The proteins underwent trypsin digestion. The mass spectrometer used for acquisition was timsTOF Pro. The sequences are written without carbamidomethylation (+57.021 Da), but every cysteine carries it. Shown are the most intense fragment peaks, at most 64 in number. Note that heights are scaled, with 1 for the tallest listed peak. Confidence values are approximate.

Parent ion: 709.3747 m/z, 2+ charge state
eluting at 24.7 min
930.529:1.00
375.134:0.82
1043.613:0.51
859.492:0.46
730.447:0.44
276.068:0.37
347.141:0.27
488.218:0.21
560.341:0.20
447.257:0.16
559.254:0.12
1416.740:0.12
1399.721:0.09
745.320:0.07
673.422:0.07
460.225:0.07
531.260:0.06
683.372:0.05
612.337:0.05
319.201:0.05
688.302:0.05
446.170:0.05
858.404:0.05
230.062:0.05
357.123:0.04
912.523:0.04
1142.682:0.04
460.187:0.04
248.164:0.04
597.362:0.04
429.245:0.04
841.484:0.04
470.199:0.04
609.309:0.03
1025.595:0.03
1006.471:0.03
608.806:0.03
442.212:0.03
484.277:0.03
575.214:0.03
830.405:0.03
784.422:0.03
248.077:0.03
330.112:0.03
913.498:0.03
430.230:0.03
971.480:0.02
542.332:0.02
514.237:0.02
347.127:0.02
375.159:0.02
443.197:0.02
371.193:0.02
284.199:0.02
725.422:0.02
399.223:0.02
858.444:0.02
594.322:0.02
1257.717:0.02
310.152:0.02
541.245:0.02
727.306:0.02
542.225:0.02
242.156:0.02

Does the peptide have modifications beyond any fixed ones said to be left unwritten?
Negative.

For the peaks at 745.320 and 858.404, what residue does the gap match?
The residue matching the gap of 113.084 is leucine or isoleucine (L/I), residue mass 113.084.

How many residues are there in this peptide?
13 residues.

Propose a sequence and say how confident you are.
CDVIAEGIIQATK
Confidence: very strong, 99%

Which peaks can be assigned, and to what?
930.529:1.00 y9
375.134:0.82 b3
1043.613:0.51 y10
859.492:0.46 y8
730.447:0.44 y7
276.068:0.37 b2
347.141:0.27 a3
488.218:0.21 b4
560.341:0.20 y5
447.257:0.16 y4
559.254:0.12 b5
1416.740:0.12 n/a
1399.721:0.09 n/a
745.320:0.07 b7
673.422:0.07 y6
460.225:0.07 a4
531.260:0.06 a5
683.372:0.05 n/a
612.337:0.05 n/a
319.201:0.05 y3
688.302:0.05 b6
446.170:0.05 n/a
858.404:0.05 b8
230.062:0.05 n/a
357.123:0.04 b3-H2O
912.523:0.04 y9-H2O
1142.682:0.04 y11
460.187:0.04 n/a
248.164:0.04 y2
597.362:0.04 n/a
429.245:0.04 y4-H2O
841.484:0.04 y8-H2O
470.199:0.04 n/a
609.309:0.03 n/a
1025.595:0.03 y10-H2O
1006.471:0.03 n/a
608.806:0.03 n/a
442.212:0.03 n/a
484.277:0.03 n/a
575.214:0.03 n/a
830.405:0.03 a8
784.422:0.03 n/a
248.077:0.03 n/a
330.112:0.03 n/a
913.498:0.03 y9-NH3
430.230:0.03 y4-NH3
971.480:0.02 b9
542.332:0.02 y5-H2O
514.237:0.02 n/a
347.127:0.02 n/a
375.159:0.02 n/a
443.197:0.02 n/a
371.193:0.02 int. IAEG
284.199:0.02 int. VIA
725.422:0.02 n/a
399.223:0.02 int. DVIA
858.444:0.02 n/a
594.322:0.02 n/a
1257.717:0.02 y12
310.152:0.02 n/a
541.245:0.02 b5-H2O
727.306:0.02 b7-H2O
542.225:0.02 n/a
242.156:0.02 n/a

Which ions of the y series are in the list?
y2, y3, y4, y5, y6, y7, y8, y9, y10, y11 and y12.

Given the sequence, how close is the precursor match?
Theoretical m/z = 709.3714, thus error = +4.6 ppm.

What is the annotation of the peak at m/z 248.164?
The ion y2 accounts for m/z 248.164: the last 2 residues (TK), charge 1+.